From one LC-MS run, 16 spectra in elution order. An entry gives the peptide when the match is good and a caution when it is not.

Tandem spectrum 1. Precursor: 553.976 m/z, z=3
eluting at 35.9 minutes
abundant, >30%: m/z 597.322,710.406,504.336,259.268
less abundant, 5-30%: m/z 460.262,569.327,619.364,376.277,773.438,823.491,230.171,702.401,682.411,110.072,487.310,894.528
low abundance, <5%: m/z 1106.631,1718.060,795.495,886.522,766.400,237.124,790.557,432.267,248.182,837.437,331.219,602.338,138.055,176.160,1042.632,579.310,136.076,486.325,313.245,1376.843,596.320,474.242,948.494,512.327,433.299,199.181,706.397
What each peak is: 110.072 = H immonium | 230.171 = cleaved tag | 331.219 = b1 | 376.277 = y1 | 432.267 = a2 | 460.262 = b2 | 486.325 = y2-H2O | 487.310 = y2-NH3 | 504.336 = y2 | 569.327 = a3 | 579.310 = b3-H2O | 597.322 = b3 | 602.338 = y3-NH3 | 619.364 = y3 | 682.411 = a4 | 702.401 = y4-CH4SO | 710.406 = b4 | 766.400 = y4 | 773.438 = y5-CH4SO | 795.495 = a5 | 823.491 = b5 | 837.437 = y5 | 886.522 = y6-CH4SO | 894.528 = b6
Peptide call: [TMT6plex]-TEHLLAM[Oxidation]N[Deamidated]QK[TMT6plex] (prob. 99%)
Mods: a TMT 6/10/11-plex tag on the N-terminus, oxidation on M7, deamidation on N8 and a TMT 6/10/11-plex tag on K10

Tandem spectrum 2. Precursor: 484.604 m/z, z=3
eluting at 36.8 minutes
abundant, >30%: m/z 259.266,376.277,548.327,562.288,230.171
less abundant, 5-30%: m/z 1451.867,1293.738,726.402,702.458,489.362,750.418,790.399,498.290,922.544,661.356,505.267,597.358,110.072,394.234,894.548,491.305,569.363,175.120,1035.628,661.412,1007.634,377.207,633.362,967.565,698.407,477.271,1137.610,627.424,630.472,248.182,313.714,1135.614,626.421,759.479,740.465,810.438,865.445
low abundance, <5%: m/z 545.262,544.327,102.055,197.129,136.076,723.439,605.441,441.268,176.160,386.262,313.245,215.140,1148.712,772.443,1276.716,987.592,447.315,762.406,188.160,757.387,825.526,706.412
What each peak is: 102.055 = E immonium | 230.171 = cleaved tag | 376.277 = y1 | 377.207 = b1 | 441.268 = b2-CH4SO | 477.271 = a2 | 491.305 = y2 | 498.290 = b3-CH4SO | 505.267 = b2 | 545.262 = b3-NH3 | 548.327 = y3 | 562.288 = b3 | 597.358 = b4-CH4SO | 633.362 = a4 | 661.356 = b4 | 661.412 = y4 | 726.402 = b5-CH4SO | 762.406 = a5 | 772.443 = y5-H2O | 790.399 = b5
Peptide call: [TMT6plex]-M[Oxidation]QGVEIGDK[TMT6plex] at M+1 (prob. 99%)
Mods: a TMT 6/10/11-plex tag on the N-terminus, oxidation on M1 and a TMT 6/10/11-plex tag on K9

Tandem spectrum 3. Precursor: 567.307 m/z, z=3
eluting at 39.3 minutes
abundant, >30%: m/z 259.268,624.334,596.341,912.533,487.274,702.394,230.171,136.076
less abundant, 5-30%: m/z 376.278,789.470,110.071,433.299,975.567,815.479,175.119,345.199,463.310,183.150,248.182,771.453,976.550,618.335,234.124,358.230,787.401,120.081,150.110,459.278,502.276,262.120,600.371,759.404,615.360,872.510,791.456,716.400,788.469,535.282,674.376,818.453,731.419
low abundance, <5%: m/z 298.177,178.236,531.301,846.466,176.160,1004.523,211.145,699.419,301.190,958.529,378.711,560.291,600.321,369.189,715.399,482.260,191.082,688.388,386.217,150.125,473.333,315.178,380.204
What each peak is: 110.071 = H immonium | 136.076 = Y immonium | 175.119 = y1 | 183.150 = internal PL-CO | 211.145 = internal PL | 230.171 = cleaved tag | 298.177 = internal PLS | 358.230 = b1 | 459.278 = a2 | 487.274 = b2 | 502.276 = y4 | 596.341 = a3 | 615.360 = y5 | 624.334 = b3 | 702.394 = y6 | 759.404 = a4 | 787.401 = b4 | 815.479 = y7 | 912.533 = y8
Peptide call: [TMT6plex]-QEHYPLSLAQQR at M+1 (prob. 99%)
Mods: a TMT 6/10/11-plex tag on the N-terminus

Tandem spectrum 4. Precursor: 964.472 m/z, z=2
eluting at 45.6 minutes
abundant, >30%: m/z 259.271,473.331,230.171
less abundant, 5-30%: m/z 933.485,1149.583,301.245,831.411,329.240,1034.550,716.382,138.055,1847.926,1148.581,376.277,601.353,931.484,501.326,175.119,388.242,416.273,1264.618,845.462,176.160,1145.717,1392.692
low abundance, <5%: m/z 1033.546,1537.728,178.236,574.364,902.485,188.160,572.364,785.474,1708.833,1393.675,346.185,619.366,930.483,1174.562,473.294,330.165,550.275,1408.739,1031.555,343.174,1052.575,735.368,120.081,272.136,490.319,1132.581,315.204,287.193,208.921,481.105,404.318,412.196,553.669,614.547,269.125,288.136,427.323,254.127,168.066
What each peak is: 120.081 = F immonium | 175.119 = y1 | 230.171 = cleaved tag | 272.136 = y2-NH3 | 301.245 = a1 | 329.240 = b1 | 346.185 = y3 | 416.273 = b2 | 473.294 = b3 | 601.353 = b4 | 716.382 = b5 | 831.411 = b6 | 902.485 = a7 | 930.483 = b7 | 1033.546 = y10-CH4SO | 1148.581 = y11-CH4SO
Peptide call: [TMT6plex]-VSGQN[Deamidated]DVVTGTFM[Oxidation]GNR (prob. 98%)
Mods: a TMT 6/10/11-plex tag on the N-terminus, deamidation on N5 and oxidation on M13

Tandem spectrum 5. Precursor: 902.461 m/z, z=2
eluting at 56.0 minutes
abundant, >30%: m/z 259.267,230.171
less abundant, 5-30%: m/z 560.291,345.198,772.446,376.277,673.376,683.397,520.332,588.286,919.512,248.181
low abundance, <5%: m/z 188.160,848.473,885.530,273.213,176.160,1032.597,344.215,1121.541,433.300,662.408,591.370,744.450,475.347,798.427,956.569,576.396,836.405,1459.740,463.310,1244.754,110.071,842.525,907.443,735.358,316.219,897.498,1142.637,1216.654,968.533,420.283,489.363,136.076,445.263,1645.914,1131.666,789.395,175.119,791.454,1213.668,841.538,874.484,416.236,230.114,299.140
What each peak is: 136.076 = Y immonium | 230.171 = cleaved tag | 345.198 = b1 | 376.277 = y1 | 416.236 = b2 | 433.300 = y2 | 445.263 = a3 | 520.332 = y3 | 560.291 = a4 | 588.286 = b4 | 683.397 = y4 | 735.358 = b5 | 798.427 = y5 | 836.405 = b6 | 897.498 = y6 | 907.443 = b7 | 968.533 = y7 | 1121.541 = b9 | 1216.654 = y9 | 1459.740 = y12
Peptide call: [TMT6plex]-N[Deamidated]AGDFTAVDYSGK[TMT6plex] (prob. 99%)
Mods: a TMT 6/10/11-plex tag on the N-terminus, deamidation on N1 and a TMT 6/10/11-plex tag on K13

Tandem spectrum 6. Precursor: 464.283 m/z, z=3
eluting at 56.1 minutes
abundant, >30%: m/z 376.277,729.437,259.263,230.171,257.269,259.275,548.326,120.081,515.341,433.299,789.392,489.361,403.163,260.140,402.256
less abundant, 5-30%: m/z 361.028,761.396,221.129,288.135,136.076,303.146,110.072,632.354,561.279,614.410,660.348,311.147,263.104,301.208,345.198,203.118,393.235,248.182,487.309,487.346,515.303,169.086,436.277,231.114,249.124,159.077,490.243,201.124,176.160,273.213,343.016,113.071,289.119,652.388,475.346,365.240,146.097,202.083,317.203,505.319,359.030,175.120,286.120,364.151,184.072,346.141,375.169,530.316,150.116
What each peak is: 230.171 = cleaved tag | 273.213 = a1 | 301.208 = b1 | 376.277 = y1 | 402.256 = b2 | 433.299 = y2 | 487.346 = a3 | 515.341 = b3 | 530.316 = y3-H2O | 548.326 = y3 | 614.410 = b4 | 729.437 = b5
Peptide call: [TMT6plex]-ATLVDIDGK[TMT6plex] at M+1 (prob. 99%)
Mods: a TMT 6/10/11-plex tag on the N-terminus and a TMT 6/10/11-plex tag on K9

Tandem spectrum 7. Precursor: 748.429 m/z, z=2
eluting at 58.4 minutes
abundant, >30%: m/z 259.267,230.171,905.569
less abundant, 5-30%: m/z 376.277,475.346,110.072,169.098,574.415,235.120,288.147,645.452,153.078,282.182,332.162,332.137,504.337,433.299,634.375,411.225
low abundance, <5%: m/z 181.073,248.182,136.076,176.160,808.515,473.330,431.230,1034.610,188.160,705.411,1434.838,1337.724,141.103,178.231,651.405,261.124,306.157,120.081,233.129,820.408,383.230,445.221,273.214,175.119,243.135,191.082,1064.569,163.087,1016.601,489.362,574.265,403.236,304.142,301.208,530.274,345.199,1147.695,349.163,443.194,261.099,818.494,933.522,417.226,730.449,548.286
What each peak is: 120.081 = F immonium | 230.171 = cleaved tag | 273.214 = a1 | 301.208 = b1 | 376.277 = y1 | 489.362 = y2 | 820.408 = b5
Peptide call: [TMT6plex]-AQEFDSVIK[TMT6plex] at M+1 (prob. 20%) / [TMT6plex]-M[Oxidation]ISTLSGGQK[TMT6plex] (prob. 15%)
Another sequence also explains some of the peaks.

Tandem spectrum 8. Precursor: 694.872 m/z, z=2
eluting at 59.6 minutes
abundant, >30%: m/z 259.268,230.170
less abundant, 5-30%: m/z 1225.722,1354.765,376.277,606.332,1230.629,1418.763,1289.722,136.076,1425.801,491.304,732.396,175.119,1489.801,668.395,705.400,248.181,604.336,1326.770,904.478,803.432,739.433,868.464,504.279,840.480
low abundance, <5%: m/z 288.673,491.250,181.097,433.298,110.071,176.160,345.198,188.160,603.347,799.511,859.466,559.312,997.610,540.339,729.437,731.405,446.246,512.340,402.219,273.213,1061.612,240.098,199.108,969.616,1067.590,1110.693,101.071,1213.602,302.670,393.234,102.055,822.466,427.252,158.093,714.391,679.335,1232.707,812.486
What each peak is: -
Peptide call: unidentified

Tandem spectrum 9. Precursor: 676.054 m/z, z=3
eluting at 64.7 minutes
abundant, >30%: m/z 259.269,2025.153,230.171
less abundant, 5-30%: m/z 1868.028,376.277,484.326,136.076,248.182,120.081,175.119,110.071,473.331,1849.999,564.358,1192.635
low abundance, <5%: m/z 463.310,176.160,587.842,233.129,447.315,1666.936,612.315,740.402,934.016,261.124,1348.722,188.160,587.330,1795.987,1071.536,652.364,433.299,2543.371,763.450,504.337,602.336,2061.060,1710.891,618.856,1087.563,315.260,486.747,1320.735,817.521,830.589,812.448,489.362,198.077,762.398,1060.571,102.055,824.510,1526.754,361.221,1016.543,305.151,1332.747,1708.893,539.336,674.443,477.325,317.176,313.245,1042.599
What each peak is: 102.055 = E immonium | 120.081 = F immonium | 230.171 = cleaved tag | 376.277 = y1 | 463.310 = y2 | 564.358 = y3 | 602.336 = b4 | 812.448 = b6-NH3 | 824.510 = y5 | 1087.563 = b8
Peptide call: [TMT6plex]-ESGVAREELFITSK[TMT6plex] at M+2 (prob. 90%)
Mods: a TMT 6/10/11-plex tag on the N-terminus and a TMT 6/10/11-plex tag on K14

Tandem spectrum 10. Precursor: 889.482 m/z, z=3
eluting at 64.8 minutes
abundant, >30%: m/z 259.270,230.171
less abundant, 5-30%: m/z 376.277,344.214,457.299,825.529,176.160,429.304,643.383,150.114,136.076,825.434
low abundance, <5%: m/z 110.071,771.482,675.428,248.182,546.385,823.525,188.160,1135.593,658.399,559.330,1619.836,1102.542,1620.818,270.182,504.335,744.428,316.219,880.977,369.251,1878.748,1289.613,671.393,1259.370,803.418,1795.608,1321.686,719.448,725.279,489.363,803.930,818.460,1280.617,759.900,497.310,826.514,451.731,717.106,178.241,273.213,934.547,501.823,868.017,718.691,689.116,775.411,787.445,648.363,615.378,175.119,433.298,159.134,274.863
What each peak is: 136.076 = Y immonium | 230.171 = cleaved tag | 376.277 = y1 | 433.298 = y2 | 504.335 = y3 | 559.330 = b3 | 658.399 = b4 | 771.482 = b5 | 818.460 = y6 | 934.547 = b6
Peptide call: [TMT6plex]-EVTVLYGSQTGNAQGLAENAGK[TMT6plex] at M+1 (prob. 90%)
Mods: a TMT 6/10/11-plex tag on the N-terminus and a TMT 6/10/11-plex tag on K22

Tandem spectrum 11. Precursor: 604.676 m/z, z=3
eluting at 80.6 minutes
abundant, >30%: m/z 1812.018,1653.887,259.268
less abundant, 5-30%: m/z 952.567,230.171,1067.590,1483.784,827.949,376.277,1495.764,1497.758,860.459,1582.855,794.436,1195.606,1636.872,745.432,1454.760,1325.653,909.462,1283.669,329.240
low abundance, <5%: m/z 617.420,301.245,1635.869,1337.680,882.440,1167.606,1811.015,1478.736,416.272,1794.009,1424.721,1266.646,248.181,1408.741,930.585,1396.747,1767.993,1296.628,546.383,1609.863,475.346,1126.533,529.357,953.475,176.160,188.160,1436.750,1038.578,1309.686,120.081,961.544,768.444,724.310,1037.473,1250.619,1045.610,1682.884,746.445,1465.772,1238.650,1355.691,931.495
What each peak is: 230.171 = cleaved tag | 301.245 = a1 | 329.240 = b1 | 376.277 = y1 | 416.272 = b2 | 475.346 = y2 | 529.357 = b3 | 546.383 = y3 | 617.420 = y4 | 745.432 = b5 | 768.444 = y5 | 860.459 = b6 | 931.495 = b7 | 952.567 = y7 | 1067.590 = y8 | 1167.606 = a9 | 1195.606 = b9 | 1238.650 = a10 | 1266.646 = b10 | 1283.669 = y10 | 1309.686 = a11 | 1337.680 = b11 | 1396.747 = y11 | 1436.750 = b12 | 1465.772 = y12-H2O | 1483.784 = y12 | 1812.018 = precursor
Peptide call: [TMT6plex]-VSITDDAIEAAVK[TMT6plex] with a sodium ion in place of a proton (+21.982 Da); the site is not settled (prob. 90%)

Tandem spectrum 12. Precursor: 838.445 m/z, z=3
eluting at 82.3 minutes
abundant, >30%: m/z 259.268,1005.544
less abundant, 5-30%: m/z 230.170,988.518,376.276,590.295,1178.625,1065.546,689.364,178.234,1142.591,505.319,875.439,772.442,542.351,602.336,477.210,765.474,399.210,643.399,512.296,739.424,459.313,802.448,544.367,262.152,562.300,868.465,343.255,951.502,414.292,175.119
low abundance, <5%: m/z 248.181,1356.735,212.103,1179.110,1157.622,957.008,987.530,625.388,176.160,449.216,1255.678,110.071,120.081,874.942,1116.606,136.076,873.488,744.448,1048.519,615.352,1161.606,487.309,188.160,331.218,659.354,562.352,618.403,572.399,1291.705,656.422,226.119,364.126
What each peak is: 120.081 = F immonium | 136.076 = Y immonium | 230.170 = cleaved tag | 331.218 = b1 | 376.276 = y1 | 459.313 = a3 | 487.309 = b3 | 505.319 = y2 | 602.336 = b4 | 618.403 = y3 | 765.474 = y4 | 874.942 = b14(2+) | 1356.735 = b11
Peptide call: [TMT6plex]-TVGN[Deamidated]RGPTTLENYDFLEK[TMT6plex] (prob. 85%)
Mods: a TMT 6/10/11-plex tag on the N-terminus, deamidation on N4 and a TMT 6/10/11-plex tag on K18

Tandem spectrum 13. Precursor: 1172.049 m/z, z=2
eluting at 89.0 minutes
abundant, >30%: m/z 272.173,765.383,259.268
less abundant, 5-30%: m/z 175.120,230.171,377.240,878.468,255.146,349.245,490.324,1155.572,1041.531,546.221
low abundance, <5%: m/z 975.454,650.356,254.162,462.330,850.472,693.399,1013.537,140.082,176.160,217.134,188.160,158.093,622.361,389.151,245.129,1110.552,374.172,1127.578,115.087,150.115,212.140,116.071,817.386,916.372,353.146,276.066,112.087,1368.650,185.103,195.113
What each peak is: 112.087 = R-NH3 immonium | 158.093 = y1-NH3 | 175.120 = y1 | 217.134 = internal PF-CO | 230.171 = cleaved tag | 245.129 = internal PF | 254.162 = y2-H2O | 255.146 = y2-NH3 | 272.173 = y2 | 276.066 = internal C[Carbamidomethyl]D | 349.245 = a1 | 374.172 = internal PFE | 377.240 = b1 | 389.151 = internal IC[Carbamidomethyl]D | 462.330 = a2 | 490.324 = b2 | 546.221 = internal PFEGD | 622.361 = a3 | 650.356 = b3 | 765.383 = b4 | 817.386 = y7 | 850.472 = a5 | 878.468 = b5 | 975.454 = y9 | 1013.537 = a6 | 1041.531 = b6 | 1127.578 = a7 | 1155.572 = b7
Peptide call: [TMT6plex]-FIC[Carbamidomethyl]DIYNPDGTPFEGDPR at M+1 (prob. 99%)
Mods: a TMT 6/10/11-plex tag on the N-terminus and carbamidomethylation on C3

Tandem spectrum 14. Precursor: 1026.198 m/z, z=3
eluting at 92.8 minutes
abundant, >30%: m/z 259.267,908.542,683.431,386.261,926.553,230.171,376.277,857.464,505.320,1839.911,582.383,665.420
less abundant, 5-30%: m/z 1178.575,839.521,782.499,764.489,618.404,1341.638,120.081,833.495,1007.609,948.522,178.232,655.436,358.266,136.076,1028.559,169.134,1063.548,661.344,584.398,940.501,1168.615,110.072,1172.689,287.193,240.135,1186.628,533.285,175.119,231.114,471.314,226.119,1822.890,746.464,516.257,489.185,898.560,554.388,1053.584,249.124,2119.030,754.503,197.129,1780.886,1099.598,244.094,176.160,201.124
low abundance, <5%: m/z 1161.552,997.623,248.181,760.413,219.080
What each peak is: 120.081 = F immonium | 136.076 = Y immonium | 169.134 = internal VP-CO | 197.129 = internal VP | 201.124 = internal VT | 230.171 = cleaved tag | 231.114 = internal FT-H2O | 244.094 = internal DQ | 249.124 = internal FT | 287.193 = b1 | 358.266 = a2 | 376.277 = y1 | 386.261 = b2 | 505.320 = y2 | 554.388 = a4 | 582.383 = b4 | 618.404 = y3 | 655.436 = a5 | 665.420 = b5-H2O | 683.431 = b5 | 746.464 = y4 | 754.503 = a6 | 764.489 = b6-H2O | 782.499 = b6 | 833.495 = y5 | 839.521 = b7 | 898.560 = a8 | 908.542 = b8-H2O | 926.553 = b8 | 948.522 = y6 | 1007.609 = b9-H2O | 1063.548 = y7 | 1161.552 = y8-NH3 | 1172.689 = b10 | 1178.575 = y8 | 1341.638 = y9
Peptide call: [TMT6plex]-GVPVTVGSVFTADQFYN[Deamidated]DDSQIEK[TMT6plex] at M+1 (prob. 90%)
Mods: a TMT 6/10/11-plex tag on the N-terminus, deamidation on N17 and a TMT 6/10/11-plex tag on K24

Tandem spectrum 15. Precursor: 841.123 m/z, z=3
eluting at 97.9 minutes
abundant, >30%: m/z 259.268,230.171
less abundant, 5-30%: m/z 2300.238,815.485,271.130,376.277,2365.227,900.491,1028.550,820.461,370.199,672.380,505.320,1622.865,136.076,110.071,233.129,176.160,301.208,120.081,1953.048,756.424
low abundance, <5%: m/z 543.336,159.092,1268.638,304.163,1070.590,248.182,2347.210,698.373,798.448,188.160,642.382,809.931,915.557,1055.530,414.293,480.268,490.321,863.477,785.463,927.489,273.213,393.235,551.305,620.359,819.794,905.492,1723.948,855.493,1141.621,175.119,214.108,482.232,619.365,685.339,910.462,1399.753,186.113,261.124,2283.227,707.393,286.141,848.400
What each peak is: 120.081 = F immonium | 136.076 = Y immonium | 230.171 = cleaved tag | 376.277 = y1 | 393.235 = b1 | 480.268 = b2 | 505.320 = y2 | 551.305 = b3 | 698.373 = b4 | 1055.530 = b7 | 1723.948 = b11-CH4SO | 1953.048 = y12-NH3
Peptide call: [TMT6plex]-YSAFVEEVM[Oxidation]K[TMT6plex]EIDEK[TMT6plex] at M+1 (prob. 90%)
Mods: a TMT 6/10/11-plex tag on the N-terminus, oxidation on M9, a TMT 6/10/11-plex tag on K10 and a TMT 6/10/11-plex tag on K15

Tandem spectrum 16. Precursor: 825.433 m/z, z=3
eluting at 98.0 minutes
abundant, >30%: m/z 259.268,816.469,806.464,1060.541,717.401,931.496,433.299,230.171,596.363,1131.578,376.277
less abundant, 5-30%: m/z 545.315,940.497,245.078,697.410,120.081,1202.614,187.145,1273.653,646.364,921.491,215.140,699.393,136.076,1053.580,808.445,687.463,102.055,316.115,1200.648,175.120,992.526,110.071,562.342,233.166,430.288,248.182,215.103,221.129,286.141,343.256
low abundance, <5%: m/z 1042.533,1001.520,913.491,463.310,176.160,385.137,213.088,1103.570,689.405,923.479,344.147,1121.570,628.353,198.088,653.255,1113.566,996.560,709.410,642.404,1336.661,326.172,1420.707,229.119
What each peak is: 102.055 = E immonium | 120.081 = F immonium | 136.076 = Y immonium | 215.103 = internal VD | 229.119 = internal ID | 230.171 = cleaved tag | 245.078 = internal DE | 286.141 = internal AVD | 316.115 = internal DEA | 343.256 = b1 | 344.147 = internal VDE | 376.277 = y1 | 430.288 = b2 | 433.299 = y2 | 545.315 = b3 | 596.363 = y3 | 628.353 = b4-H2O | 646.364 = b4 | 689.405 = a5 | 697.410 = y4 | 699.393 = b5-H2O | 717.401 = b5 | 808.445 = y5-NH3 | 816.469 = b6 | 913.491 = b7-H2O | 923.479 = y6-NH3 | 931.496 = b7 | 940.497 = y6 | 1042.533 = b8-H2O | 1053.580 = y7 | 1060.541 = b8 | 1113.566 = b9-H2O | 1131.578 = b9 | 1200.648 = y8 | 1202.614 = b10 | 1273.653 = b11
Peptide call: [TMT6plex]-ISN[Deamidated]TAVDEAAAFIDQTYGK[TMT6plex] at M+1 (prob. 90%)
Mods: a TMT 6/10/11-plex tag on the N-terminus, deamidation on N3 and a TMT 6/10/11-plex tag on K19

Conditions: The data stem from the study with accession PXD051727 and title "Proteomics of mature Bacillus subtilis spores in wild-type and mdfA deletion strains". The sample comes from Bacillus subtilis PY79. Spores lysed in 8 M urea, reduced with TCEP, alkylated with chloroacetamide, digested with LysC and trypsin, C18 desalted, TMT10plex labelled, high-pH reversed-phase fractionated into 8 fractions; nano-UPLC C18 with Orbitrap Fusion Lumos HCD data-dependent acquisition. Proteolytic enzyme: trypsin.